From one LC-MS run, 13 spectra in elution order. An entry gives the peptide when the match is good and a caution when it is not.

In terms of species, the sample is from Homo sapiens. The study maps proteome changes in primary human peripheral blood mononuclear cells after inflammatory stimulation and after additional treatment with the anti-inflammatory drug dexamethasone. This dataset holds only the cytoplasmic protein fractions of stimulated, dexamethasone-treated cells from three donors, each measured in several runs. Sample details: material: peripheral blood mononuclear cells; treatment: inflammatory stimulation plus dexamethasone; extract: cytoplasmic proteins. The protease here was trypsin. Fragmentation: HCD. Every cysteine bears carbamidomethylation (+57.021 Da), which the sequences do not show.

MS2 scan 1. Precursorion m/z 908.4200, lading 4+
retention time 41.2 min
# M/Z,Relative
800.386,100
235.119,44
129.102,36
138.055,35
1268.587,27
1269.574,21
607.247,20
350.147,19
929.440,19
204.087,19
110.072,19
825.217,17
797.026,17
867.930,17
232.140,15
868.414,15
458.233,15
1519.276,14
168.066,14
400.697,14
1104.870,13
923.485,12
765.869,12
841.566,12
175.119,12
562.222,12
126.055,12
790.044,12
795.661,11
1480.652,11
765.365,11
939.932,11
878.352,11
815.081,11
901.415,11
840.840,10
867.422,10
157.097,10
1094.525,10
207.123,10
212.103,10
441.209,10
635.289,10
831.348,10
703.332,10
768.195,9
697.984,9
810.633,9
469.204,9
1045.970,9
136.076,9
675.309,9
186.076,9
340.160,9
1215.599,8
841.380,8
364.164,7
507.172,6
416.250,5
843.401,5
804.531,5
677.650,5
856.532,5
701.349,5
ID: GVDPHEQDIRAEQPVEPHDPDPNQEPGSTPEGR with an M+1 precursor
Confidence: probable
Bonds covered: 10 of 32
Annotation:
  175.119 y1
  232.140 y2
  458.233 y4
  703.332 y7
  800.386 y8
  400.697 y8++
  929.440 y9
  1268.587 y12
  1480.652 y14
  157.097 b2
  878.352 b8
  441.209 y4-NH3
  129.102 a2
  340.160 internal-PNQ
  350.147 internal-DPH
  469.204 internal-PNQE
  562.222 internal-PHDPD
  607.247 internal-PHEQD
  675.309 internal-PVEPHD
  110.072 H immonium

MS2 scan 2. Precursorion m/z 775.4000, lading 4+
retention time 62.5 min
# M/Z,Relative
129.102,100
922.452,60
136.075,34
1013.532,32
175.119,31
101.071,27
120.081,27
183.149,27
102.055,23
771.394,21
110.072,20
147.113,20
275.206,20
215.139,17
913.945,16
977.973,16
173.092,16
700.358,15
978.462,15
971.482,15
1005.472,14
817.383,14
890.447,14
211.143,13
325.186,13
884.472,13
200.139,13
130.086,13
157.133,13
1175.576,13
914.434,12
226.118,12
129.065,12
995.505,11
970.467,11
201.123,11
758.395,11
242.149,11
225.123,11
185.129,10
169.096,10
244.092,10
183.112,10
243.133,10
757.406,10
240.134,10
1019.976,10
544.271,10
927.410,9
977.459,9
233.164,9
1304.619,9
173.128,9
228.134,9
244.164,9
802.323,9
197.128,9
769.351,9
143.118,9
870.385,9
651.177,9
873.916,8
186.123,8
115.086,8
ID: AKTQDGVALEIQPLNSQEGIDNEEKDKK with an M+1 precursor
Confidence: probable
Bonds covered: 15 of 27
Annotation:
  147.113 y1
  275.206 y2
  890.447 y7
  1005.472 y8
  1175.576 y10
  1304.619 y11
  817.383 y14++
  873.916 y15++
  922.452 y16++
  200.139 b2
  544.271 b5
  700.358 b7
  771.394 b8
  884.472 b9
  1013.532 b10
  129.102 y1-H2O
  130.086 y1-NH3
  758.395 y6-H2O
  913.945 y16-NH3++
  977.459 y17-H2O++
  977.973 y17-NH3++
  183.112 b2-NH3
  995.505 b10-H2O
  228.134 internal-GVA
  325.186 internal-PLN
  101.071 Q immonium
  102.055 E immonium

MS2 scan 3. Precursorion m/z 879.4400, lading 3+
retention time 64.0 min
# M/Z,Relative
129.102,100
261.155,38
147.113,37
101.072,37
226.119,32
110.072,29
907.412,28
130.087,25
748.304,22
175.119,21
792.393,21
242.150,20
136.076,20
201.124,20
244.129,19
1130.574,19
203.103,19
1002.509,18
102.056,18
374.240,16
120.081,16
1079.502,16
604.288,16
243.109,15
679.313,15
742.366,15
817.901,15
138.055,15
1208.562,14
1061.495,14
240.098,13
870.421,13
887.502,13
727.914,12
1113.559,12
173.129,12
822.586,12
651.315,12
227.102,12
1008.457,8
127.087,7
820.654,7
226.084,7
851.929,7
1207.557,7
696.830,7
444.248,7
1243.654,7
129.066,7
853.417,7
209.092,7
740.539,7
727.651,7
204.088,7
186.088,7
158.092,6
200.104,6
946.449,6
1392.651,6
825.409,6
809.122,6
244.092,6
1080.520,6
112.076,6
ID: ADLQNHLDTAQNALQDKQQELNK with an M+1 precursor
Confidence: probable
Bonds covered: 13 of 22
Annotation:
  147.113 y1
  261.155 y2
  374.240 y3
  887.502 y7
  444.248 y7++
  1002.509 y8
  1130.574 y9
  1243.654 y10
  679.313 b6
  792.393 b7
  907.412 b8
  1008.457 b9
  1079.502 b10
  1207.557 b11
  604.288 b11++
  1392.651 b13
  696.830 b13++
  129.102 y1-H2O
  130.087 y1-NH3
  244.129 y2-NH3
  742.366 y6-NH3
  1113.559 y9-NH3
  1061.495 b10-H2O
  651.315 a6
  101.072 Q immonium
  102.056 E immonium
  110.072 H immonium
  1208.562 b11 isotope

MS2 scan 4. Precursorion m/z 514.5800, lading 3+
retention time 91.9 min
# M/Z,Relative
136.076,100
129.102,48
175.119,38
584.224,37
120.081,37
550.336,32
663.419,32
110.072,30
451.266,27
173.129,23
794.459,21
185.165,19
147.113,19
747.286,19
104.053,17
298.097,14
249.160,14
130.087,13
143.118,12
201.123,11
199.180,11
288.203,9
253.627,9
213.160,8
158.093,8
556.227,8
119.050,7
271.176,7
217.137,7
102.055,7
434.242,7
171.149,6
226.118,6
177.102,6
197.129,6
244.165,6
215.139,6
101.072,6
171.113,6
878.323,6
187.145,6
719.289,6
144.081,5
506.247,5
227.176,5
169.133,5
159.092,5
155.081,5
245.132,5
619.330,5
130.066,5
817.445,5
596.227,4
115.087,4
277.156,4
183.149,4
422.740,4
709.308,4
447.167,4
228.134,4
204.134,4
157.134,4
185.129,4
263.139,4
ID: HCTNAYMLVYIR with an M+1 precursor
Confidence: probable
Bonds covered: 8 of 11
Annotation:
  175.119 y1
  288.203 y2
  451.266 y3
  550.336 y4
  663.419 y5
  794.459 y6
  298.097 b2
  584.224 b5
  747.286 b6
  878.323 b7
  158.093 y1-NH3
  271.176 y2-NH3
  434.242 y3-NH3
  556.227 a5
  719.289 a6
  185.165 internal-LV-CO
  213.160 internal-LV
  217.137 internal-ML-CO
  245.132 internal-ML
  249.160 internal-YI-CO
  263.139 internal-VY
  277.156 internal-YI
  447.167 internal-CTNA
  104.053 M immonium
  110.072 H immonium
  136.076 Y immonium

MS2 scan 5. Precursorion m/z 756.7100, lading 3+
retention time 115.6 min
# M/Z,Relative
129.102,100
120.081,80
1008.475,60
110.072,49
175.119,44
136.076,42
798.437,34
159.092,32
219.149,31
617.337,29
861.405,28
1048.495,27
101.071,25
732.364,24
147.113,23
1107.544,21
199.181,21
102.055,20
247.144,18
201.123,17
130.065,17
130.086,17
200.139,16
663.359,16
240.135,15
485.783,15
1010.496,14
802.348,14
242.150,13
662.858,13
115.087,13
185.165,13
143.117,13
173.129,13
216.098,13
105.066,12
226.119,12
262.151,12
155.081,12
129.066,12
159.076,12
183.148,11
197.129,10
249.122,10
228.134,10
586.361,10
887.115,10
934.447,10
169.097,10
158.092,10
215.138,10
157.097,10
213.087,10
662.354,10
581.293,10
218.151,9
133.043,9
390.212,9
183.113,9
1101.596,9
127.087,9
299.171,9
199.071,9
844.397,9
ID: FVVKDSEENIVFEDNLQSR
Confidence: secure
Mass error: +0.5 ppm
Bonds covered: 11 of 18
Annotation:
  175.119 y1
  262.151 y2
  390.212 y3
  617.337 y5
  732.364 y6
  861.405 y7
  1008.475 y8
  1107.544 y9
  247.144 b2
  934.447 b8
  1048.495 b9
  581.293 b10++
  158.092 y1-NH3
  219.149 a2
  101.071 Q immonium
  102.055 E immonium
  120.081 F immonium

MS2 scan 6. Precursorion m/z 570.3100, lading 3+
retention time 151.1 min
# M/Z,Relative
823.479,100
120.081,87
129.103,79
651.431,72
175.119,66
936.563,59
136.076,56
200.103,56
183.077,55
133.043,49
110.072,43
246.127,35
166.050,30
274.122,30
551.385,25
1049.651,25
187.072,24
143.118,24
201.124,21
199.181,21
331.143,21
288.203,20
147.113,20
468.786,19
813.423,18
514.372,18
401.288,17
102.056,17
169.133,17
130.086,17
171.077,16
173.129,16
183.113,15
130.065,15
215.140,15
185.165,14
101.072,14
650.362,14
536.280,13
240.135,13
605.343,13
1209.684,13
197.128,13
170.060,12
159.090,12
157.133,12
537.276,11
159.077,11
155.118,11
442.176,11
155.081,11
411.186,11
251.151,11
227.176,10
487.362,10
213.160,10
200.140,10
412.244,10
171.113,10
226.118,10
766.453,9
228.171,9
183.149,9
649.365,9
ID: AQEGLCLIGDHLLLR with an M+1 precursor
Confidence: probable
Bonds covered: 11 of 14
Annotation:
  175.119 y1
  288.203 y2
  401.288 y3
  514.372 y4
  651.431 y5
  766.453 y6
  823.479 y7
  412.244 y7++
  936.563 y8
  468.786 y8++
  1049.651 y9
  1209.684 y10
  605.343 y10++
  200.103 b2
  183.077 b2-NH3
  331.143 internal-GLC
  101.072 Q immonium
  102.056 E immonium
  110.072 H immonium
  133.043 C(cam) immonium

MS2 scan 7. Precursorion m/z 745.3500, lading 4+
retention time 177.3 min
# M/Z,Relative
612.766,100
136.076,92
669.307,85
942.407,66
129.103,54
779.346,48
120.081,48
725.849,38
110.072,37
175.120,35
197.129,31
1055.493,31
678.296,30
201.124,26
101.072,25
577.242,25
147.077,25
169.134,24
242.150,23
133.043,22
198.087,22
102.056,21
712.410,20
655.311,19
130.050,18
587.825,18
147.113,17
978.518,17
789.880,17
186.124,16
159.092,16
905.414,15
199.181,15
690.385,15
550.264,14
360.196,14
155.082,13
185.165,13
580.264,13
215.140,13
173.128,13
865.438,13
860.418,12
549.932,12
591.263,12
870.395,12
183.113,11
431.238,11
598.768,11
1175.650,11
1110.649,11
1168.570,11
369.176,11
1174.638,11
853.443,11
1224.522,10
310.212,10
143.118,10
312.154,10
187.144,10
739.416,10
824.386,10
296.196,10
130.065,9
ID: HDDRLNEESGALLQCALLYTSCAGQR with an M+1 precursor
Confidence: probable
Lower-ranked matches: HDDRLNEESGALLQ(deam)CALLYTSCAGQR (outside chance)
Bonds covered: 15 of 25
Annotation, taking the likeliest candidate:
  175.120 y1
  360.196 y3
  431.238 y4
  591.263 y5
  678.296 y6
  779.346 y7
  942.407 y8
  1055.493 y9
  1168.570 y10
  577.242 b10++
  1224.522 b11
  612.766 b11++
  669.307 b12++
  725.849 b13++
  789.880 b14++
  580.264 b15+++
  905.414 b16++
  242.150 internal-LQ
  101.072 Q immonium
  102.056 E immonium
  110.072 H immonium
  133.043 C(cam) immonium
  136.076 Y immonium

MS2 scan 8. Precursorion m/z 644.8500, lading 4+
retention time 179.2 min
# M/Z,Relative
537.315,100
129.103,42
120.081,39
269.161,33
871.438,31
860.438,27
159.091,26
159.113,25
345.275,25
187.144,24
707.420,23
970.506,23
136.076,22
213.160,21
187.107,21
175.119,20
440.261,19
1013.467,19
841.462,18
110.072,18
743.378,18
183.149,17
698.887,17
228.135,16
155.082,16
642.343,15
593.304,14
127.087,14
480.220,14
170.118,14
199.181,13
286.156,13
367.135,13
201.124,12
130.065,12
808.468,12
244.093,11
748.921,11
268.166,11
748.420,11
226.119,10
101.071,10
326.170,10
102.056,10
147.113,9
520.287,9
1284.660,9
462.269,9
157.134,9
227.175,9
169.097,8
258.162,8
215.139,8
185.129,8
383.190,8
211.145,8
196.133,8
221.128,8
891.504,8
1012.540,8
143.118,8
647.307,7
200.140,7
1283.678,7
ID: VSVGPLDQVWVIANKVQGSHSLSR
Confidence: probable
Mass error: -6.3 ppm
Bonds covered: 11 of 23
Annotation:
  175.119 y1
  462.269 y4
  743.378 y7
  871.438 y8
  970.506 y9
  1283.678 y12
  642.343 y12++
  698.887 y13++
  748.420 y14++
  841.462 y15++
  1012.540 y18++
  187.107 b2
  169.097 b2-H2O
  268.166 b3-H2O
  159.113 a2
  326.170 internal-PLD
  383.190 internal-GPLD
  101.071 Q immonium
  110.072 H immonium
  159.091 W immonium
  748.921 y14++ isotope

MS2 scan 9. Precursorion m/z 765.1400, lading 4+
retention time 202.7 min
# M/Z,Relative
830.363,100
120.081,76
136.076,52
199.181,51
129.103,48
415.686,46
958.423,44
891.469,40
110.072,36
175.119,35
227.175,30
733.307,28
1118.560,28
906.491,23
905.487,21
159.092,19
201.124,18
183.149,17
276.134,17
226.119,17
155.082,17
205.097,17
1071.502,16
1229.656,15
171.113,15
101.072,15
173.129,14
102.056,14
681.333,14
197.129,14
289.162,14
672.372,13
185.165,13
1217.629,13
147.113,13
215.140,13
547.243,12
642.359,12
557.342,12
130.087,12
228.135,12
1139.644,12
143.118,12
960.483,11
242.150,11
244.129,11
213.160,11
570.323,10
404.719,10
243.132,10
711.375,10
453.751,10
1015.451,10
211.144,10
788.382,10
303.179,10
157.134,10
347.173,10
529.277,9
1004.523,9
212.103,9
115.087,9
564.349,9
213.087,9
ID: FGAALTVLGDVN(deam)GDKLTDVVIGAPGEEENR
Confidence: probable
Mass error: +0.2 ppm
Bonds covered: 10 of 29
Annotation:
  175.119 y1
  289.162 y2
  547.243 y4
  733.307 y6
  830.363 y7
  415.686 y7++
  958.423 y9
  1071.502 y10
  205.097 b2
  276.134 b3
  347.173 b4
  642.359 b7-H2O
  226.119 internal-GAP
  242.150 internal-IGA
  102.056 E immonium
  120.081 F immonium

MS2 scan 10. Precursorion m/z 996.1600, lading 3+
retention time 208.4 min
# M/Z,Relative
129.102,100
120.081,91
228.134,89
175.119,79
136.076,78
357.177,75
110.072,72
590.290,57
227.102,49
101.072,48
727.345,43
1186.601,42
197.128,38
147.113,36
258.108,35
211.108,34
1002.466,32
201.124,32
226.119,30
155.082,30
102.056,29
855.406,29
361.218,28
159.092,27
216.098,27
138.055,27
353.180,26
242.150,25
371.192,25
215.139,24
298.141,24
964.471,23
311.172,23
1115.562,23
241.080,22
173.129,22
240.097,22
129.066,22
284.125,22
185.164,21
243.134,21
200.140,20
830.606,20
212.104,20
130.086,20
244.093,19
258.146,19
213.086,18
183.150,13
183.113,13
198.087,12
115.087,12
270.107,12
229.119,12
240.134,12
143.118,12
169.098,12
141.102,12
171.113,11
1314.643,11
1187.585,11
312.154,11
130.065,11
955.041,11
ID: VQELQSLGFGPEEGSLQALFQHGGDVSR with an M+1 precursor
Confidence: favoured
Lower-ranked matches: VQELQ(deam)SLGFGPEEGSLQALFQHGGDVSR (outside chance); VQELQSLGFGPEEGSLQ(deam)ALFQHGGDVSR (outside chance)
Annotation, taking the likeliest candidate:
  175.119 y1
  361.218 y3
  590.290 y6
  727.345 y7
  855.406 y8
  1002.466 y9
  1115.562 y10
  1186.601 y11
  1314.643 y12
  228.134 b2
  357.177 b3
  211.108 b2-NH3
  200.140 a2
  240.134 internal-SLG-H2O
  258.146 internal-SLG
  284.125 internal-GPE
  353.180 internal-QEL-H2O
  371.192 internal-QEL
  101.072 Q immonium
  102.056 E immonium
  110.072 H immonium
  120.081 F immonium

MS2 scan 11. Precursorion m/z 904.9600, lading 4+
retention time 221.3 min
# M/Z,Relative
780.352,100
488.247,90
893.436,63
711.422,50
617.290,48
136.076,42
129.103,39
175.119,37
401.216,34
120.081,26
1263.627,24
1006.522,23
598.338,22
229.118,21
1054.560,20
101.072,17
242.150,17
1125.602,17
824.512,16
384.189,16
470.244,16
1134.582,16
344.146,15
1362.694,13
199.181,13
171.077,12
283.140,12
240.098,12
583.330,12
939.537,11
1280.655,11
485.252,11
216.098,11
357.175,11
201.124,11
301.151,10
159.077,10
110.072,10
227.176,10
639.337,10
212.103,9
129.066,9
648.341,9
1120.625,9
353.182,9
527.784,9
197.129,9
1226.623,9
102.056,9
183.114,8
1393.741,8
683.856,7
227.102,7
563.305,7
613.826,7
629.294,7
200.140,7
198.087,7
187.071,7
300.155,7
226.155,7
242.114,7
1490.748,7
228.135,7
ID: KPCVLILDDATSALDANSQLQVEQLLYESPER with an M+1 precursor
Confidence: favoured
Lower-ranked matches: KPCVLILDDATSALDAN(deam)SQLQVEQLLYESPER (outside chance)
Annotation, taking the likeliest candidate:
  175.119 y1
  401.216 y3
  488.247 y4
  617.290 y5
  780.352 y6
  893.436 y7
  1006.522 y8
  1134.582 y9
  1263.627 y10
  1362.694 y11
  1490.748 y12
  226.155 b2
  485.252 b4
  598.338 b5
  711.422 b6
  824.512 b7
  939.537 b8
  1054.560 b9
  527.784 b9++
  1125.602 b10
  563.305 b10++
  613.826 b11++
  384.189 y3-NH3
  648.341 b12-H2O++
  683.856 b13-H2O++
  159.077 internal-SA
  187.071 internal-DA
  198.087 internal-SQ-H2O
  199.181 internal-LI-CO
  200.140 internal-QV-CO
  201.124 internal-LD-CO
  216.098 internal-SQ
  227.102 internal-PE
  227.176 internal-LI
  228.135 internal-QV
  229.118 internal-LD
  242.150 internal-QL
  300.155 internal-ALD
  344.146 internal-LDD
  357.175 internal-QVE
  470.244 internal-PCVL
  583.330 internal-PCVLI
  101.072 Q immonium
  102.056 E immonium
  136.076 Y immonium

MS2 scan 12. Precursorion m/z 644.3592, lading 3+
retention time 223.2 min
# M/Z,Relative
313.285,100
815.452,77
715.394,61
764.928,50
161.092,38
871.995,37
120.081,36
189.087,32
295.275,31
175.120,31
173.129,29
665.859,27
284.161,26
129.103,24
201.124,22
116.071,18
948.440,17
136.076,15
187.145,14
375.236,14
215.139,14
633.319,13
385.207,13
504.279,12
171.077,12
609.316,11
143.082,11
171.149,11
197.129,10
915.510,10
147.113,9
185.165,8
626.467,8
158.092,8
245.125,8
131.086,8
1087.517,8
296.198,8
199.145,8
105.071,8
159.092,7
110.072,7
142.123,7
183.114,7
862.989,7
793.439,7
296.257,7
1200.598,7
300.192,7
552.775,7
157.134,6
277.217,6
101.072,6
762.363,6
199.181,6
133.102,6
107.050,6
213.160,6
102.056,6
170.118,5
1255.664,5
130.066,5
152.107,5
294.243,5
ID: TSLTVVLLRWEEELSR
Confidence: secure
Mass error: +1.8 ppm
Bonds covered: 14 of 15
Annotation:
  175.120 y1
  375.236 y3
  504.279 y4
  633.319 y5
  762.363 y6
  948.440 y7
  552.775 y8++
  609.316 y9++
  665.859 y10++
  715.394 y11++
  764.928 y12++
  815.452 y13++
  871.995 y14++
  915.510 y15++
  189.087 b2
  158.092 y1-NH3
  245.125 y2-NH3
  1087.517 y8-NH3
  1200.598 y9-NH3
  862.989 y14-H2O++
  171.077 b2-H2O
  284.161 b3-H2O
  385.207 b4-H2O
  161.092 a2
  171.149 internal-VV-CO
  173.129 internal-SL-CO
  183.114 internal-SL-H2O
  185.165 internal-VL-CO
  187.145 internal-LT-CO
  197.129 internal-LT-H2O
  199.145 internal-VV
  201.124 internal-SL
  213.160 internal-VL
  215.139 internal-LT
  300.192 internal-TVV
  102.056 E immonium
  159.092 W immonium

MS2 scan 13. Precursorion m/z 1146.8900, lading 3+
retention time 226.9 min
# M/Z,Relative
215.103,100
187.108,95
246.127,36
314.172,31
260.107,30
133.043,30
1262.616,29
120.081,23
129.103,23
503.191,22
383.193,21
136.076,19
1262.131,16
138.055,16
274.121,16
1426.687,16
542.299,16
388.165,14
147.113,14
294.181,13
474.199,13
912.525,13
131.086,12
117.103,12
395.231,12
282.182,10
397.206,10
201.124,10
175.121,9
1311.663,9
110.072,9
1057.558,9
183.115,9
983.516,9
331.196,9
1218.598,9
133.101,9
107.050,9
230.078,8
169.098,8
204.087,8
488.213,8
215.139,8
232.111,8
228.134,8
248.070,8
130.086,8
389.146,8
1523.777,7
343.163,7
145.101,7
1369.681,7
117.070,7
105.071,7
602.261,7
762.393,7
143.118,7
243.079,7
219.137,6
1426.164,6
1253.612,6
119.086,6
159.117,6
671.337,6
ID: DVVCLNDVSCYFSLLEGGRPEDKLEFTFK with an M+1 precursor
Confidence: probable
Bonds covered: 15 of 28
Annotation:
  147.113 y1
  294.181 y2
  395.231 y3
  542.299 y4
  671.337 y5
  912.525 y7
  1523.777 y13
  762.393 y13++
  983.516 y17++
  1218.598 y20++
  1262.131 y21++
  1311.663 y22++
  1426.164 y24++
  215.103 b2
  314.172 b3
  474.199 b4
  129.103 y1-H2O
  130.086 y1-NH3
  1253.612 y21-NH3++
  187.108 a2
  183.115 internal-SL-H2O
  201.124 internal-SL
  228.134 internal-LN
  230.078 internal-ND
  232.111 internal-VC-CO
  246.127 internal-CL-CO
  248.070 internal-SC
  260.107 internal-VC
  274.121 internal-CL
  343.163 internal-LND
  388.165 internal-CLN
  503.191 internal-CLND
  120.081 F immonium
  133.043 C(cam) immonium
  136.076 Y immonium